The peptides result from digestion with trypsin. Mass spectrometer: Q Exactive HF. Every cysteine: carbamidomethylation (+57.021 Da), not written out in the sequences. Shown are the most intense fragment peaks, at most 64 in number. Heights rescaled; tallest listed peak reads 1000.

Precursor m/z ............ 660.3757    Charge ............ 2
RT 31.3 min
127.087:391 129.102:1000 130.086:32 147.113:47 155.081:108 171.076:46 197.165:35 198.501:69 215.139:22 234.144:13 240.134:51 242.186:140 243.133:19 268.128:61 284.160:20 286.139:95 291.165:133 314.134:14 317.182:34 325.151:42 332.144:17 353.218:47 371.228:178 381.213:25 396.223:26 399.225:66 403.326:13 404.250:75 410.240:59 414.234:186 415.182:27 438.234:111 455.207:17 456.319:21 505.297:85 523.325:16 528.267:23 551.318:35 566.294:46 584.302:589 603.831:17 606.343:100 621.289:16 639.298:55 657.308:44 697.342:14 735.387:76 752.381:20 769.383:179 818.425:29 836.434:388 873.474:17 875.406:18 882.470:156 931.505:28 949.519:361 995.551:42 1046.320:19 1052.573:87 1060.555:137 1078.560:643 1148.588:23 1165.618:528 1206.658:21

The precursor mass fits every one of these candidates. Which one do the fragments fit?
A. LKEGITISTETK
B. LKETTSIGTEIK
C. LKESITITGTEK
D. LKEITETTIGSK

D, i.e. LKEITETTIGSK. In terms of matched b and y ions, the counts are 7 for A, 9 for B, 7 for C and 14 for D.

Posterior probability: 99%
Fragment annotation: y1-H2O 129.102; y1-NH3 130.086; y1 147.113; y2 234.144; b2 242.186; y3 291.165; int. TET-H2O 314.134; int. TET 332.144; b3-H2O 353.218; b3 371.228; b7-H2O²⁺ 399.225; y4 404.250; y5 505.297; y11²⁺ 603.831; y6 606.343; y7 735.387; y8-H2O 818.425; y8 836.434; y9-H2O 931.505; y9 949.519; y10-H2O 1060.555; y10 1078.560; y11 1206.658